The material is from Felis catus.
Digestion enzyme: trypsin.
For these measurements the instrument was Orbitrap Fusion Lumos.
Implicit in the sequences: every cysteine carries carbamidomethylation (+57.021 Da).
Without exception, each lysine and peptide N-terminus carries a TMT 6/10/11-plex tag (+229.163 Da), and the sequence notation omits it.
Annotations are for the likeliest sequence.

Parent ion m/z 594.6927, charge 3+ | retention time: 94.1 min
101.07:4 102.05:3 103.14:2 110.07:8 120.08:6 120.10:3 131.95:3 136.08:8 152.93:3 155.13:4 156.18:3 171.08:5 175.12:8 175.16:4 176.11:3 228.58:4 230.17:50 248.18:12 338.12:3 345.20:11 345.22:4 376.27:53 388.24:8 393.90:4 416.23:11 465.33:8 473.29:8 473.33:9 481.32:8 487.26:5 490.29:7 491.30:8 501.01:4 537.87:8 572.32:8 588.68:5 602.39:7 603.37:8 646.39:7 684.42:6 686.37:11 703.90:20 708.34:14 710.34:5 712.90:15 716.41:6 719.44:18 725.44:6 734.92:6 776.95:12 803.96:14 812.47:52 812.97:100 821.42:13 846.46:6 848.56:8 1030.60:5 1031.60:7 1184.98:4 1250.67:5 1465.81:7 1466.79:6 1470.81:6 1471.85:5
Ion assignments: 376.27 -> y1 | 491.30 -> y2 | 848.56 -> y3 | 481.32 -> y4(2+) | 537.87 -> y5(2+) | 602.39 -> y6(2+) | 719.44 -> y8(2+) | 345.20 -> b1 | 416.23 -> b2 | 708.34 -> b4 | 821.42 -> b5 | 646.39 -> b7(2+) | 703.90 -> b8(2+) | 473.29 -> y2-H2O | 388.24 -> a2 | 588.68 -> precursor-H2O(3+) | 102.05 -> E immonium | 136.08 -> Y immonium | 230.17 -> cleaved tag
Peptide matches:
1) DAYELLKDK, probability 99%
Modifications: only the fixed ones | Chemical formula: C73[13C]12H139N14[15N]3O23 | Precursor error: +1.1 ppm | Explained intensity: 39% | Bonds covered: 8 of 8 | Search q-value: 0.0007